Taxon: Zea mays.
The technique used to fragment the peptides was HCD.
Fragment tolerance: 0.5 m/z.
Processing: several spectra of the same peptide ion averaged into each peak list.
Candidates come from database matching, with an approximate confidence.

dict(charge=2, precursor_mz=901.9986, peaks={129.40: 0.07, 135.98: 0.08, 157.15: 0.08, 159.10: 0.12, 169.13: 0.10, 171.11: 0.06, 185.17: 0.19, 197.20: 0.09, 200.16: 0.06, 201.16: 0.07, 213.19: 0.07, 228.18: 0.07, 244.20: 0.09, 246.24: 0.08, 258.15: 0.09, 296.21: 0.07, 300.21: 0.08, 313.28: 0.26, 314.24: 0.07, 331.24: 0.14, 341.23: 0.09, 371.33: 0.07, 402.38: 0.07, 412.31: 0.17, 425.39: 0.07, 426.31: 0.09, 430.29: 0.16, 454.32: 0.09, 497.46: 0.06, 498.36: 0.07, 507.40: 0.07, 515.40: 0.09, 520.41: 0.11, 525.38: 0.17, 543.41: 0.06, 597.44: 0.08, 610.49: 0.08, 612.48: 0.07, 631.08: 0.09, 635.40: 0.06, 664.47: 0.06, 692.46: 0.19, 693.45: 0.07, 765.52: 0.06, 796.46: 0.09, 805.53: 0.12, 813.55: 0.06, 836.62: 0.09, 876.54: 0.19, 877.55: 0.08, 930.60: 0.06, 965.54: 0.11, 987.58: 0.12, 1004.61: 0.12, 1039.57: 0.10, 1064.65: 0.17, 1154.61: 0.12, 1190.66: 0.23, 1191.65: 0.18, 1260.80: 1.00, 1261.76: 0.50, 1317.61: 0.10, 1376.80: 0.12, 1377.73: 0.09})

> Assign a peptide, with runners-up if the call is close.
LATSGLPVVEATSFVSPK
ID confidence: near certain, 99%

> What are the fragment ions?
* 244.20 = y2+
* 331.24 = y3+
* 664.47 = y6+
* 765.52 = y7+
* 965.54 = y9+
* 1064.65 = y10+
* 1260.80 = y12+
* 631.08 = y12++
* 185.17 = b2+
* 543.41 = b6+
* 313.28 = y3-H2O+
* 525.38 = b6-H2O+
* 157.15 = a2+
* 258.15 = a3+
* 402.38 = a5+
* 515.40 = a6+
* 612.48 = a7+
* 412.31 = b5-H2O+ or y4-H2O+
* 430.29 = b5+ or y4+
* 836.62 = y8+ or y17-H2O++
* 1261.76 = y12+ iso1

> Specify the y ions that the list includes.
y2, y3, y6, y7, y9, y10 and y12.